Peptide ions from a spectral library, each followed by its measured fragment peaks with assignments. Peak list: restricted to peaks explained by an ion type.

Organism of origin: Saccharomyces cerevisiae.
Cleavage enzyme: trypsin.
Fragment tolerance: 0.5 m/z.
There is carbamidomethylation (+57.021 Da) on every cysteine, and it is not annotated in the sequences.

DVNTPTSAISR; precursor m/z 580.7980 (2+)
215.14 | 3 "b2"
329.19 | 11 "b3"
366.25 | 11 "y7^2"
412.22 | 3 "b4-H2O"
430.23 | 23 "b4"
431.24 | 7 "b4 M+1"
464.79 | 14 "y9-H2O^2"
473.79 | 3 "y9^2"
533.34 | 9 "y5"
534.34 | 3 "y5 M+1"
571.83 | 21 "parent-H2O^2"
634.39 | 12 "y6"
635.40 | 4 "y6 M+1"
713.43 | 2 "y7-H2O"
731.44 | 100 "y7"
732.41 | 2 "y7 M+1"
832.49 | 15 "y8"
833.49 | 5 "y8 M+1"
928.52 | 3 "y9-H2O"
929.52 | 6 "y9-NH3"
946.54 | 11 "y9"
947.54 | 6 "y9 M+1"
Conf.: secure, 99%

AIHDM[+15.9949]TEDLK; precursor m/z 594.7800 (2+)
242.23 | 4 "y2-H2O"
260.24 | 32 "y2"
304.21 | 8 "b3-H2O"
322.23 | 19 "b3"
375.26 | 8 "y3"
409.26 | 7 "a4"
437.25 | 5 "b4"
502.76 | 100 "y8^2"
504.30 | 11 "y4"
559.30 | 20 "y9^2"
585.82 | 4 "parent-H2O^2"
605.35 | 19 "y5"
752.38 | 10 "y6"
814.38 | 6 "b7"
867.41 | 38 "y7"
868.42 | 18 "y7 M+1"
929.41 | 33 "b8"
930.41 | 22 "b8 M+1"
1004.48 | 14 "y8"
Conf.: secure, 99%

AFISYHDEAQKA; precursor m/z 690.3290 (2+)
218.19 | 27 "y2"
332.24 | 42 "b3"
401.26 | 100 "b4-H2O"
419.26 | 43 "b4"
546.33 | 57 "y5"
581.32 | 33 "y10^2"
654.86 | 92 "y11^2"
719.39 | 52 "b6"
781.39 | 20 "y7-NH3"
798.41 | 61 "y7"
961.47 | 28 "y8"
963.46 | 12 "b8"
Conf.: secure, 99%

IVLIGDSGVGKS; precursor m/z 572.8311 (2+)
274.14 | 6 "y3-NH3"
291.21 | 7 "y3"
326.28 | 25 "b3"
373.21 | 3 "y4-NH3"
411.37 | 4 "a4"
439.36 | 3 "b4"
466.79 | 13 "y10^2"
534.32 | 7 "y6"
535.29 | 3 "y6 M+1"
649.36 | 8 "y7"
688.37 | 3 "y8-H2O"
706.37 | 100 "y8"
819.46 | 46 "y9"
820.46 | 27 "y9 M+1"
854.54 | 4 "b9"
932.54 | 36 "y10"
Conf.: secure, 99%